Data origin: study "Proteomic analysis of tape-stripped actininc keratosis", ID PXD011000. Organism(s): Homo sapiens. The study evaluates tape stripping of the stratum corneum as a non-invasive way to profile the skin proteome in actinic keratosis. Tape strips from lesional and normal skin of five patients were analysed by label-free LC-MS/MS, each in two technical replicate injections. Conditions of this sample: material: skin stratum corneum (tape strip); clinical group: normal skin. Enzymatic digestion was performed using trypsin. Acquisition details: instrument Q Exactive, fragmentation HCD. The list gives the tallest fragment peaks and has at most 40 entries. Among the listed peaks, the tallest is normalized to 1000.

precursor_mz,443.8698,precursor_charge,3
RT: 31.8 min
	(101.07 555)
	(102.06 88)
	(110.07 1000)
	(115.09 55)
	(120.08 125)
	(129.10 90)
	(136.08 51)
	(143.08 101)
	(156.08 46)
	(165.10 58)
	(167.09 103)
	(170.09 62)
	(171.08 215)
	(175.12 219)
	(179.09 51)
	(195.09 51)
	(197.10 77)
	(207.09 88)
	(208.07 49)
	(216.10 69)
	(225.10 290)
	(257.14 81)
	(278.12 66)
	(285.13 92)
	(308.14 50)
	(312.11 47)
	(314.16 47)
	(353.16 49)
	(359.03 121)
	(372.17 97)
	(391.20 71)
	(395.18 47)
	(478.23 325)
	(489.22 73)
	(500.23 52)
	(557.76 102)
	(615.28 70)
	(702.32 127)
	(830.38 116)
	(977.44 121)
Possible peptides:
1. (+57.02)-ASHFQSHSSER (prob. 0.70)
Measured neutral mass: 1328.588 Da
Peak identities:
	(101.07 555) [a1]
	(102.06 88) [imm. E]
	(110.07 1000) [imm. H]
	(115.09 55) [unassigned]
	(120.08 125) [imm. F]
	(129.10 90) [unassigned]
	(136.08 51) [unassigned]
	(143.08 101) [unassigned]
	(156.08 46) [unassigned]
	(165.10 58) [unassigned]
	(167.09 103) [unassigned]
	(170.09 62) [unassigned]
	(171.08 215) [unassigned]
	(175.12 219) [y1]
	(179.09 51) [unassigned]
	(195.09 51) [unassigned]
	(197.10 77) [internal SH-CO]
	(207.09 88) [internal SH-H2O]
	(208.07 49) [unassigned]
	(216.10 69) [b2]
	(225.10 290) [internal SH]
	(257.14 81) [internal HF-CO]
	(278.12 66) [unassigned]
	(285.13 92) [internal HF]
	(308.14 50) [y5++]
	(312.11 47) [unassigned]
	(314.16 47) [unassigned]
	(353.16 49) [b3]
	(359.03 121) [unassigned]
	(372.17 97) [y9+++]
	(391.20 71) [y3]
	(395.18 47) [unassigned]
	(478.23 325) [y4]
	(489.22 73) [y8++]
	(500.23 52) [b4]
	(557.76 102) [y9++]
	(615.28 70) [y5]
	(702.32 127) [y6]
	(830.38 116) [y7]
	(977.44 121) [y8]